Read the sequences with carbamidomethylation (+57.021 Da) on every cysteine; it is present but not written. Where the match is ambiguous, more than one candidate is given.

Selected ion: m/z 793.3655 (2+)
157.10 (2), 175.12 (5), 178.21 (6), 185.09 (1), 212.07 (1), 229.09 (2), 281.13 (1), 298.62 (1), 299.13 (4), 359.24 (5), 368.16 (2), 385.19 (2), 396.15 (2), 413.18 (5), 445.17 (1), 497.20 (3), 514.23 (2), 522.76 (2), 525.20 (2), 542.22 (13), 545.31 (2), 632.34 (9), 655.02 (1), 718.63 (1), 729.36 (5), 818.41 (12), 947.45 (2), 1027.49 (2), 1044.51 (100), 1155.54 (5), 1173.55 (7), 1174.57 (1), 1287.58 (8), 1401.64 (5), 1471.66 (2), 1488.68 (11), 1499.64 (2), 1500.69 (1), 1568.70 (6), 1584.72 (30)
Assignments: 157.10 a2, 175.12 y1, 185.09 b2, 229.09 int(NN), 281.13 b3-H2O, 299.13 b3, 359.24 y3, 396.15 b4-NH3, 413.18 b4, 445.17 int(SNNE), 514.23 a5, 522.76 y9^2, 525.20 b5-NH3, 542.22 b5, 545.31 y5, 632.34 y6, 818.41 y7, 947.45 y8, 1027.49 y9-NH3, 1044.51 y9, 1155.54 y10-H2O, 1173.55 y10, 1287.58 y11, 1401.64 y12, 1471.66 y13-NH3, 1488.68 y13
Ranked matches:
  PSNNEPEWSGEALR, 99%
Calculated monoisotopic mass: 1584.7168 Da
Precursor mass error: -0.3 ppm
Intensity explained: 77%
Bond coverage: 11 of 13
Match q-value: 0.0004
From protein: A-kinase anchor protein 1, mitochondrial (LOC113506974, A0A7E5WYR7)
Taxon: Trichoplusia ni
Measured neutral mass: 1584.716 Da
Stretches of unproven order: G10-E11, A12-L13

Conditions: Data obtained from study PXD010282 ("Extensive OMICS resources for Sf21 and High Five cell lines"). Species listed for the study: Spodoptera frugiperda and Trichoplusia ni. Sample details: strain: High Five; material: cells; extract: tryptic peptides, high pH reversed-phase prefractionated; method: MaxQuant Andromeda peak list, HCD FTMS. The protease used was trypsin. Peaks come from MaxQuant's processed lists, in which most multiply charged fragments are given as 1+.